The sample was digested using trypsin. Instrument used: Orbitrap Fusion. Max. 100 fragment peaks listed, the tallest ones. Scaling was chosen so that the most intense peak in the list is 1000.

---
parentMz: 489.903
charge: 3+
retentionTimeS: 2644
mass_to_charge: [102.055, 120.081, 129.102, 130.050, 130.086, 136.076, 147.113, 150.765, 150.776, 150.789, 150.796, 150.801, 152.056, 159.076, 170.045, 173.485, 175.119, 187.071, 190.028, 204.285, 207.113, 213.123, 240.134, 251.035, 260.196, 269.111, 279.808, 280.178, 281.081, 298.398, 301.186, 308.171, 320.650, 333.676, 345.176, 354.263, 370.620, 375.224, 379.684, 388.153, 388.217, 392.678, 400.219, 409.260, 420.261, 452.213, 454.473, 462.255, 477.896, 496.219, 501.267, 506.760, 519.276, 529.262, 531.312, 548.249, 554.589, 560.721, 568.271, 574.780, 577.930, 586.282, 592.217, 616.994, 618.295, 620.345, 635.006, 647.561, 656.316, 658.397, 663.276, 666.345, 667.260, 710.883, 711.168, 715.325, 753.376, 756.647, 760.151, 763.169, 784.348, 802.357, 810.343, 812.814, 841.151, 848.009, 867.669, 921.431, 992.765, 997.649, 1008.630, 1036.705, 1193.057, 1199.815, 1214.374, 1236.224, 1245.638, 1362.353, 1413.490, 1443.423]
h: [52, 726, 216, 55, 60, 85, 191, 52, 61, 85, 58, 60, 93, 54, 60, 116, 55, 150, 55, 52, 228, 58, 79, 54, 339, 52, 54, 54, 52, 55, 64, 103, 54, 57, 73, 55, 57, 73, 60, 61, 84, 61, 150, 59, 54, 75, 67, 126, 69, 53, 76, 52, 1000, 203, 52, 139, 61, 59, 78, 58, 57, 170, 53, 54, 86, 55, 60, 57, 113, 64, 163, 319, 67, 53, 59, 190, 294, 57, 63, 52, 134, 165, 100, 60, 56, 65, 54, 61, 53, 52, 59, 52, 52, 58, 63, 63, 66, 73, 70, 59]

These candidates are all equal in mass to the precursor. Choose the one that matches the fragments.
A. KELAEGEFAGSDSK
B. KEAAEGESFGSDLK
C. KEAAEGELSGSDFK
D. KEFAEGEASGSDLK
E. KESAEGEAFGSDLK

Candidate B: KEAAEGESFGSDLK.

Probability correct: 0.99
Fragment assignments:
Imm-E 102.055
Imm-F 120.081
y1-H2O 129.102
y1-NH3 130.086
y1 147.113
int EG-CO 159.076
int EG 187.071
b2-H2O 240.134
y2 260.196
a3 301.186
y6^2 333.676
y3 375.224
b8-H2O^2 392.678
b4 400.219
y4 462.255
y5-H2O 501.267
y5 519.276
b5 529.262
b6-H2O 568.271
b6 586.282
y6 666.345
b7 715.325
y7 753.376
b8-H2O 784.348
b8 802.357
y9-H2O 921.431